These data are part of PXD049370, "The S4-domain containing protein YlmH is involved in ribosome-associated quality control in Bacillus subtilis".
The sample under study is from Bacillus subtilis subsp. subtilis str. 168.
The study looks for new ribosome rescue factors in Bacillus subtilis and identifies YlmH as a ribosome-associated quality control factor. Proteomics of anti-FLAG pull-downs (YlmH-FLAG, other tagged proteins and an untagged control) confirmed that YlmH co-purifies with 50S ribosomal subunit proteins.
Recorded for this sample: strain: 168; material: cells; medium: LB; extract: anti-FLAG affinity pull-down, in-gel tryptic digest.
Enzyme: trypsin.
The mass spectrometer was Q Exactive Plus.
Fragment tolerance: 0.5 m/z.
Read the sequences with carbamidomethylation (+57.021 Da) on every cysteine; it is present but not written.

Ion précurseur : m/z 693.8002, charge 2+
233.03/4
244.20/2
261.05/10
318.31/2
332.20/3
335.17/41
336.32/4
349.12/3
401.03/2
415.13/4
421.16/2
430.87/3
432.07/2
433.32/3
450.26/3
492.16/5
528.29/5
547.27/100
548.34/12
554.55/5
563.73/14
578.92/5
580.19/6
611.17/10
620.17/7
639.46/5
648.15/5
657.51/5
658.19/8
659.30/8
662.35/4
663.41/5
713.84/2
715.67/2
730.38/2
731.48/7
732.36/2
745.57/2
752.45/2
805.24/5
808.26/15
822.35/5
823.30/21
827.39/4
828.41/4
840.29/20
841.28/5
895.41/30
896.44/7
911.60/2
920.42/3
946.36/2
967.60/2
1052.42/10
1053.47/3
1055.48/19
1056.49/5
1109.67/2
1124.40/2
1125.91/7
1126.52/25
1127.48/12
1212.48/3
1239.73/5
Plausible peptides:
* FLACSNFPDCR [near certain]
Mods: only the fixed ones
Calculated mass: 1385.5856 Da
Precursor error: +0.1 ppm
Intensity explained: 73%
Cleavages seen: 8 of 10
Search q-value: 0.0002
Species: Bacillus subtilis
Neutral mass: 1385.586 Da
Interpreted peaks:
233.03/4 <a2>
244.20/2 <unknown>
261.05/10 <b2>
318.31/2 <unknown>
332.20/3 <b3>
335.17/41 <y2>
336.32/4 <unknown>
349.12/3 <unknown>
401.03/2 <unknown>
415.13/4 <unknown>
421.16/2 <unknown>
430.87/3 <unknown>
432.07/2 <unknown>
433.32/3 <unknown>
450.26/3 <y3>
492.16/5 <b4>
528.29/5 <y8²⁺>
547.27/100 <y4>
548.34/12 <y4 isotope>
554.55/5 <unknown>
563.73/14 <y9²⁺>
578.92/5 <unknown>
580.19/6 <unknown>
611.17/10 <y10-H2O²⁺>
620.17/7 <unknown>
639.46/5 <unknown>
648.15/5 <unknown>
657.51/5 <unknown>
658.19/8 <unknown>
659.30/8 <unknown>
662.35/4 <unknown>
663.41/5 <unknown>
713.84/2 <unknown>
715.67/2 <unknown>
730.38/2 <unknown>
731.48/7 <unknown>
732.36/2 <unknown>
745.57/2 <unknown>
752.45/2 <unknown>
805.24/5 <unknown>
808.26/15 <y6>
822.35/5 <b7-H2O>
823.30/21 <b7-NH3>
827.39/4 <unknown>
828.41/4 <unknown>
840.29/20 <b7>
841.28/5 <b7 isotope>
895.41/30 <y7>
896.44/7 <y7 isotope>
911.60/2 <unknown>
920.42/3 <b8-NH3>
946.36/2 <unknown>
967.60/2 <unknown>
1052.42/10 <b9>
1053.47/3 <b9 isotope>
1055.48/19 <y8>
1056.49/5 <y8 isotope>
1109.67/2 <unknown>
1124.40/2 <unknown>
1125.91/7 <unknown>
1126.52/25 <y9>
1127.48/12 <y9 isotope>
1212.48/3 <b10>
1239.73/5 <unknown>